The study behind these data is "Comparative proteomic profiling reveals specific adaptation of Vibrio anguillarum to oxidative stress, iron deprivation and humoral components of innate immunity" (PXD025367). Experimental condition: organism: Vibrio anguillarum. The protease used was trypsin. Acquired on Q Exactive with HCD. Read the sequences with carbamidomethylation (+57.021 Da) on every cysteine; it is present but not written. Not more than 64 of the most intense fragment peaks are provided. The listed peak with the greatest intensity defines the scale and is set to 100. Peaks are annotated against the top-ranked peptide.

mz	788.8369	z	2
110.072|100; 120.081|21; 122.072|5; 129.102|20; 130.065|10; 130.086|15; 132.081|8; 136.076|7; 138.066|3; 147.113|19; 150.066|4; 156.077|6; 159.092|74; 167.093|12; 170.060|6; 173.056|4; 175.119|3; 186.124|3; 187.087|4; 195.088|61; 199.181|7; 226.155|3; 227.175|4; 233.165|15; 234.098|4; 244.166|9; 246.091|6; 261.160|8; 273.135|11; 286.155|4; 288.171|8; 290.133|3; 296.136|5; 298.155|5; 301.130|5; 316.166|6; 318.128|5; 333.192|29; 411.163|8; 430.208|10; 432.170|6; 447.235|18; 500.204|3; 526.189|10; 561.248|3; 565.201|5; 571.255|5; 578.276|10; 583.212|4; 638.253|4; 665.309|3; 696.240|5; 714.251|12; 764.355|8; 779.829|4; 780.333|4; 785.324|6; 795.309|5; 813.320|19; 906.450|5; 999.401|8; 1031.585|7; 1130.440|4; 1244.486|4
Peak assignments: y1 (147.11), y2 (333.19), y3 (447.24), y4 (578.28), y5 (764.36), b2 (195.09), b3 (296.14), b4 (411.16), b5 (526.19), b6 (583.21), b7 (714.25), b8 (813.32), b9 (999.40), b9++ (500.20), b10 (1130.44), b11 (1244.49), y1-H2O (129.10), y1-NH3 (130.09), y2-NH3 (316.17), y3-NH3 (430.21), y4-NH3 (561.25), b6-H2O (565.20), b7-H2O (696.24), b8-H2O (795.31), a2 (167.09), a8 (785.32), prec-H2O++ (779.83), int(DG) (173.06), int(MN) (246.09), int(NW-CO) (273.14), int(VW) (286.16), int(WM-CO) (290.13), int(NW) (301.13), int(WM) (318.13), int(WMN) (432.17), imm. H (110.07), imm. W (159.09), prec-H2O++ M+1 (780.33)
Possible identities:
- HGTDDGMVWMNWK: very high, 99%
Formula: C69H97N19O20S2
Theoretical neutral mass: 1575.6599 Da
Error: -0.4 ppm
Explained intensity: 76%
Neutral mass: 1575.659 Da
Residues the ladder does not order: H1-G2